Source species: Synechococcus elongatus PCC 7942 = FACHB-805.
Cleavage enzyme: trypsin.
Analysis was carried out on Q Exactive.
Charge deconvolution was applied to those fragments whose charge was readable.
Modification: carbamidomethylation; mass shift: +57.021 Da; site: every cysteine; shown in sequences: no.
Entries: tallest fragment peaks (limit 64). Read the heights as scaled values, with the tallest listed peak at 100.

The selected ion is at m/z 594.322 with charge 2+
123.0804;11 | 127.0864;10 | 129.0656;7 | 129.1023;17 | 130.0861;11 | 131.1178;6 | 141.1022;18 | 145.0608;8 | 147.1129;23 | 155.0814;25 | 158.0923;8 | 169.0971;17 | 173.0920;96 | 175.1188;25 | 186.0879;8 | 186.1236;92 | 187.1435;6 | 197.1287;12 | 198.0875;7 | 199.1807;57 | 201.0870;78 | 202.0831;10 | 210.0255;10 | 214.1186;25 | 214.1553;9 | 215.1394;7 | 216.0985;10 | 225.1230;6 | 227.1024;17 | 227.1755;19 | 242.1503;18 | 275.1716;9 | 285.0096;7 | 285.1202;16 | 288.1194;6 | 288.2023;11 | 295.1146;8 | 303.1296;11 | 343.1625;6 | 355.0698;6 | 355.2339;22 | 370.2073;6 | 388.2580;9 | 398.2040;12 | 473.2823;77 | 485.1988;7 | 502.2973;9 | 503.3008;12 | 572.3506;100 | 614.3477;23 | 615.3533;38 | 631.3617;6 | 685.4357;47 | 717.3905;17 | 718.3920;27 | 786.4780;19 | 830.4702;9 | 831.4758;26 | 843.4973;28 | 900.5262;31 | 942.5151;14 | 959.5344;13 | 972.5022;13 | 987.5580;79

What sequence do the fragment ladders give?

The precursor at m/z 594.322 with charge 2+ has a neutral mass of 1186.629 Da.

The y ladder begins at 19.018 (water plus a proton) and is read from the C-terminus:
y1 175.1188: +156.1010 = R
y2 288.2023: +113.0835 = L/I
y4 473.2823: +185.0800 = maybe A + N, or G + Q; order not shown
y5 572.3506: +99.0683 = V
y6 685.4357: +113.0851 = L/I
y7 786.4780: +101.0423 = T
y8 843.4973: +57.0193 = G
y9 900.5262: +57.0289 = G
y10 987.5580: +87.0318 = S
From the last y ion to the whole peptide (MH+): 200.08 = maybe A + E; order not shown

b ladder, read from the N-terminal end, beginning with a proton (1.007):
b2 201.0870: +200.0797 = maybe A + E; order not shown
b3 288.1194: +87.0324 = S

Putting the steps together: [gap 200.0797]SGGTLV[gap 185.0800]LR. This is not a full sequence. L stands for leucine or isoleucine, which have the same mass.

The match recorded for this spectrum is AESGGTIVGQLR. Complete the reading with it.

The gap of 200.0797 is AE, calculated 200.080.
The gap of 185.0800 is GQ, calculated 185.080.
Total: 1186.631 Da calculated, 1186.629 Da from the precursor.

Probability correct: 99%
Explained peaks:
| m/z | ion |
|---|---|
| 175.12 | y1 |
| 288.20 | y2 |
| 473.28 | y4 |
| 572.35 | y5 |
| 685.44 | y6 |
| 786.48 | y7 |
| 843.50 | y8 |
| 900.53 | y9 |
| 987.56 | y10 |
| 201.09 | b2 |
| 288.12 | b3 |
| 158.09 | y1-NH3 |
| 485.20 | b6-H2O |
| 173.09 | a2 |
| 145.06 | internal-SG |
| 186.09 | internal-GQ |
| 187.14 | internal-TI-CO |
| 197.13 | internal-TI-H2O |
| 198.09 | internal-GGT-H2O |
| 202.08 | internal-SGG |
| 214.16 | internal-QL-CO |
| 215.14 | internal-TI |
| 216.10 | internal-GGT |
| 242.15 | internal-QL |
| 303.13 | internal-SGGT |